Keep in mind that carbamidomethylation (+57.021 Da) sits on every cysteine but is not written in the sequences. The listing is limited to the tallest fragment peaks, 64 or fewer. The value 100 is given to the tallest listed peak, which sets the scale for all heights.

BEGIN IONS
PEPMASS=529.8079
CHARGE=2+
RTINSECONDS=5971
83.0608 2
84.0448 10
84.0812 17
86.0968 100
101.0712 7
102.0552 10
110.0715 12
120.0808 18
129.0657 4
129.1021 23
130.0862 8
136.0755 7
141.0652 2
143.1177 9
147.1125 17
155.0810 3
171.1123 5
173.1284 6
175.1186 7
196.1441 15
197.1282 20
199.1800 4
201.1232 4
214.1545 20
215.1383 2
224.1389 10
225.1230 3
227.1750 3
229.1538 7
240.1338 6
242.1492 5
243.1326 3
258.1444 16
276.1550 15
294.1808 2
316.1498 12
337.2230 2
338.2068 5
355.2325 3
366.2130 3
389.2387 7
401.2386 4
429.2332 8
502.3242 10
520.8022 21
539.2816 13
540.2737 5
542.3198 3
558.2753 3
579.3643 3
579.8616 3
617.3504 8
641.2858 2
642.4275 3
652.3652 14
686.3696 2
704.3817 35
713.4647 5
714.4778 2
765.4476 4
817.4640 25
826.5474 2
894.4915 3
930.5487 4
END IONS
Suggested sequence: QLLSDLIEK [high, 99%]
Modifications: none | Molecular formula: C47H83N11O16 | Mass error: -0.6 ppm | Intensity explained: 75% | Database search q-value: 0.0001 | Source protein: Plexin-A1 (Plxna1, P70206) | Location: 1408-1416 | Neutral mass: 1057.601 Da | Stretches of unproven order: none
Assignments: 86.0968: Imm-L/I, 704.3817: y6, 817.4640: y7, 129.1021: y1-H2O, 520.8022: precursor-H2O++, 214.1545: a2, 84.0812: Imm-K-NH3, 147.1125: y1, 258.1444: y2-H2O, 276.1550: y2, 652.3652: b6-H2O, 539.2816: b5-H2O, 316.1498: int(LSD), 84.0448: Imm-E-H2O, 502.3242: y4, 224.1389: b2-H2O, 102.0552: Imm-E, 617.3504: y5, 130.0862: y1-NH3, 429.2332: int(LLSD), 389.2387: y3, 101.0712: a1, 173.1284: int(LS-CO), 338.2068: b3-NH3, 242.1492: b2, 765.4476: b7-H2O, 930.5487: y8, 201.1232: int(LS), 199.1800: int(LL-CO), 225.1230: b2-NH3, 227.1750: int(LL), 894.4915: b8-H2O, 243.1326: int(IE), 355.2325: b3, 337.2230: b3-H2O, 215.1383: int(IE-CO), 686.3696: y6-H2O

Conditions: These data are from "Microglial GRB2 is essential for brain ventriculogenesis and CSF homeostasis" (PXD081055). Species of origin: Mus musculus. Recorded for this sample: material: whole brain; genotype: microglia-specific Grb2 knockout (Cx3cr1-Cre Grb2 fl/fl); health: hydrocephalus. Cleaved with trypsin. Run on Q Exactive Plus, fragmented with HCD.